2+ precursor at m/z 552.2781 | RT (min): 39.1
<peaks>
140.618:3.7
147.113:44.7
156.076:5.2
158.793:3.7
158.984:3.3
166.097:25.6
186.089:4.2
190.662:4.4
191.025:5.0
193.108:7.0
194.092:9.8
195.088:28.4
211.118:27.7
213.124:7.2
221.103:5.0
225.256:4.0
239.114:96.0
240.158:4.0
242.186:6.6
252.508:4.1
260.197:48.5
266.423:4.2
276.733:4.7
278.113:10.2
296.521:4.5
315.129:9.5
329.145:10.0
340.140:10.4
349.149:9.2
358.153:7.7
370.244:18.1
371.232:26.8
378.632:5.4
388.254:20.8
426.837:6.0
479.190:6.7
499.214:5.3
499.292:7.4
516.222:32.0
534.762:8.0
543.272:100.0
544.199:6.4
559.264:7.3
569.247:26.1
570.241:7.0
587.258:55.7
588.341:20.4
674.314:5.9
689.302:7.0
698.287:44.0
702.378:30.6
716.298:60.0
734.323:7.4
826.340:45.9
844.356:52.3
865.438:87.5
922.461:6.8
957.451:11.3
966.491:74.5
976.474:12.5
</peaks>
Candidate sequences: {"HTYNAEQLK": "very strong, 99%"}
PTMs: none | Elemental formula: C48H74N14O16 | Theoretical neutral mass: 1102.5407 Da | Explained intensity: 82% | Cleavages seen: 8 of 8
Ions assigned: 147.113 = y(1), 260.197 = y(2), 388.254 = y(3), 588.341 = y(5), 702.378 = y(6), 865.438 = y(7), 966.491 = y(8), 239.114 = b(2), 516.222 = b(4), 587.258 = b(5), 716.298 = b(6), 844.356 = b(7), 957.451 = b(8), 242.186 = y(2)-H2O, 370.244 = y(3)-H2O, 371.232 = y(3)-NH3, 499.292 = y(4)-H2O, 221.103 = b(2)-H2O, 569.247 = b(5)-H2O, 570.241 = b(5)-NH3, 698.287 = b(6)-H2O, 826.340 = b(7)-H2O, 211.118 = a(2), 559.264 = a(5), 543.272 = parent-H2O^2, 186.089 = internal-NA, 278.113 = internal-YN, 315.129 = internal-NAE, 329.145 = internal-AEQ, 349.149 = internal-YNA

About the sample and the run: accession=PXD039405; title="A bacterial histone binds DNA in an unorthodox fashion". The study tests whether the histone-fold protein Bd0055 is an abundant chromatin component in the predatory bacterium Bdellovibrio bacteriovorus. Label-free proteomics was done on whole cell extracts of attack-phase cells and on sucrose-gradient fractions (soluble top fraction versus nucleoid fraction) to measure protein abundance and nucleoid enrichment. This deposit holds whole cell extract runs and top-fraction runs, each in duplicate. The sample: organism: Bdellovibrio bacteriovorus; material: cells; extract: whole cell extract; method: Q Exactive, HCD, 120 min gradient. The proteins underwent trypsin digestion. Ions fragmented via HCD.